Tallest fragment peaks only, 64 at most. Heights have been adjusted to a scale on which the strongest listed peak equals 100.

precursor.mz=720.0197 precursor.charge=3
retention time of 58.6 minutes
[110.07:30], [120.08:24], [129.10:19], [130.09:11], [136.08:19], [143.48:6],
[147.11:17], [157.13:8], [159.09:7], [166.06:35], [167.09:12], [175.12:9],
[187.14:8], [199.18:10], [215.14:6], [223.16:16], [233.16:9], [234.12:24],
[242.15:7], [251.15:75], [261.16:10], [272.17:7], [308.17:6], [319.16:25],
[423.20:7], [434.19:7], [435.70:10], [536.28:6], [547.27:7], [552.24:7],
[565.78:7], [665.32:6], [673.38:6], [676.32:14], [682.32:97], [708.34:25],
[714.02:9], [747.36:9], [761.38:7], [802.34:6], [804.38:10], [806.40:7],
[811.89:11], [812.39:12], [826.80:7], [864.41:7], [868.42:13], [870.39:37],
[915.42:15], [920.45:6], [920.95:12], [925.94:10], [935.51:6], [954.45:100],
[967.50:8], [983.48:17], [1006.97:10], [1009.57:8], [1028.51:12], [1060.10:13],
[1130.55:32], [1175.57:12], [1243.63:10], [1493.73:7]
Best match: IHGDLESYIFLH(cam)ELDGDK
Probability: 90%
PTMs: carbamidomethylation on H12; Chemical formula: C97H144N24O32; Theoretical neutral mass: 2157.0378 Da; Precursor mass error: -0.3 ppm; Explained intensity: 75%; Backbone bonds with an ion: 15 of 17; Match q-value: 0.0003; Source protein: Condensin complex subunit capg-1 (capg-1, G5EFJ4); Taxon: Caenorhabditis elegans; Observed mass: 2157.037 Da; Residues whose order the peaks leave open: S7-Y8, G16-D17
Fragment matches: 110.07 Imm-H; 120.08 Imm-F; 129.10 y1-H2O+; 130.09 y1-NH3+; 136.08 Imm-Y; 147.11 y1+; 223.16 a2+; 233.16 int. IF-CO; 251.15 b2+; 261.16 int. IF; 308.17 b3+; 319.16 y3+; 423.20 b4+; 434.19 y4+; 435.70 y7++; 536.28 b5+; 547.27 y5+; 552.24 int. H(cam)ELD; 565.78 y9++; 665.32 b6+; 676.32 y6+; 682.32 y17+++; 714.02 p-H2O+++; 747.36 y12++; 806.40 b13++; 811.89 y13++; 812.39 y13++ isotope; 868.42 y14++; 870.39 y7+; 915.42 b8+; 920.45 b15++; 920.95 b15++ isotope; 925.94 y15++; 954.45 y16++; 983.48 y8+; 1028.51 b9+; 1130.55 y9+; 1175.57 b10+; 1243.63 y10+; 1493.73 y12+

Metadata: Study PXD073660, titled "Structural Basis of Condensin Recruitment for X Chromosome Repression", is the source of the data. The sample was prepared from Caenorhabditis elegans. The sample: treatment: BS3 cross-linking; dose: 0.5 mM BS3; extract: in-gel trypsin digest of cross-linked bands. Proteins were subjected to digestion with trypsin. The measurements were made on Orbitrap Ascend.